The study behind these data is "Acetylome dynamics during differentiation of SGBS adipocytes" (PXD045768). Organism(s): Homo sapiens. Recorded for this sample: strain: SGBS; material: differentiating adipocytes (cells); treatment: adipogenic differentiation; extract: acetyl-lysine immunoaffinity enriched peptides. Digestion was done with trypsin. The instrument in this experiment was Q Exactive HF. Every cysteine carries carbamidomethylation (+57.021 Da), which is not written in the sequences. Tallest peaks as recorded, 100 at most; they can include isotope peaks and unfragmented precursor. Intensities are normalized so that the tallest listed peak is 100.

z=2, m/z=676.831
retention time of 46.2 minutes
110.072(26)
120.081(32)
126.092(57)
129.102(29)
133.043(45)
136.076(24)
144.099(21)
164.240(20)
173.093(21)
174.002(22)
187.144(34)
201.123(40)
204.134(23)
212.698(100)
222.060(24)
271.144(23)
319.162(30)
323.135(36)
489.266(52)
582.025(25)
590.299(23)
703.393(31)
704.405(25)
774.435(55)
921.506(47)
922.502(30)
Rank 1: EAACFATIK(ac)DGK (99%)
Chemical formula: C58H93N15O20S | Monoisotopic mass: 1351.6442 Da | Explained intensity: 50% | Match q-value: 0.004 | Species: Homo sapiens | Precursor neutral mass: 1351.647 Da | Specificity: one end was not made by the enzyme
Annotated peaks:
* 126.092 = imm K(ac)-NH3
* 774.435 = y7
* 489.266 = y4
* 921.506 = y8
* 133.043 = imm C(cam)
* 120.081 = imm F
* 703.393 = y6
* 319.162 = y3
* 922.502 = y8 M+1
* 129.102 = y1-H2O
* 204.134 = y2
* 173.093 = a2